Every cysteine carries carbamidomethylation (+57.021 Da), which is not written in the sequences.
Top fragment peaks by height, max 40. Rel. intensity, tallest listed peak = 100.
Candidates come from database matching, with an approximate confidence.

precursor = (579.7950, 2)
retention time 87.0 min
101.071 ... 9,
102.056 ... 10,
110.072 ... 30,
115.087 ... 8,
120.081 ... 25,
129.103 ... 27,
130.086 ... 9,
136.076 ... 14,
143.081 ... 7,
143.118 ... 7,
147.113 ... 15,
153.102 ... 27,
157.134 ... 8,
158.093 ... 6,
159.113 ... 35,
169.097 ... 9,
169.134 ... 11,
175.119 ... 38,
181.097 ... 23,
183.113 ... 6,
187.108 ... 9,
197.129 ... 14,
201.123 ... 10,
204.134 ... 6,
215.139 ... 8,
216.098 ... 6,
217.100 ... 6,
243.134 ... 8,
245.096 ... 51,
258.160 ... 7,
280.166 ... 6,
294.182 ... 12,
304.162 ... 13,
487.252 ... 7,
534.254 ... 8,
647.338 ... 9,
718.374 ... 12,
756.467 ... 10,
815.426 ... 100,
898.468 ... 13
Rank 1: VPM[Oxidation]PALTEER, confident, 99%
Mods: oxidation on M3
Molecular formula: C49H83N13O17S
Calculated monoisotopic mass: 1157.5751 Da
Mass error: +0.3 ppm
Cleavages seen: 7 of 9
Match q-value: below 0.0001
Protein match: Ribosome-recycling factor (frr, Q7WJ91)
Protein positions: 101-110
Observed mass: 1157.575 Da
Fragment ions:
175.119  y1
304.162  y2
534.254  y4
647.338  y5
718.374  y6
815.426  y7
197.129  b2
158.093  y1-NH3
898.468  y8-CH4SO
280.166  b3-CH4SO
169.134  a2
102.056  imm(E)

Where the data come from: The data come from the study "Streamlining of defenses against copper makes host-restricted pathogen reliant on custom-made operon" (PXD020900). Sample origin: Bordetella bronchiseptica. French press lysis; ultracentrifugation into soluble and insoluble fractions; short SDS-PAGE stacking, one gel slice per sample, in-gel trypsin digestion; nanoLC C18 500 mm, 170 min gradient; Q Exactive HCD top-15 DDA. Experimental condition: material: cells; medium: Stainer-Scholte medium. Digestion: trypsin. Acquisition instrument: Q Exactive.